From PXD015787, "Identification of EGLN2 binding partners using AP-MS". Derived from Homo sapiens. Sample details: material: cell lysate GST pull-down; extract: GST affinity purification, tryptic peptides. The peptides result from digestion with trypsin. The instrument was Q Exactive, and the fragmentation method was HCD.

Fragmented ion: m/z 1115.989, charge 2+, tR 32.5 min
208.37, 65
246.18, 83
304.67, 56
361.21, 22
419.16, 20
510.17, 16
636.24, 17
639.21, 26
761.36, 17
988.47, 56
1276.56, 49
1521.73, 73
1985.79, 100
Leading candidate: (+27.99)-YTC(+57.02)GEAPDYDRSQWLDVK 40%
Measured neutral mass: 2229.963 Da
Ion assignments:
208.37, 65 = unknown
246.18, 83 = y2
304.67, 56 = unknown
361.21, 22 = y3
419.16, 20 = unknown
510.17, 16 = b4
636.24, 17 = unknown
639.21, 26 = b5
761.36, 17 = y12²⁺
988.47, 56 = unknown
1276.56, 49 = unknown
1521.73, 73 = y12
1985.79, 100 = b16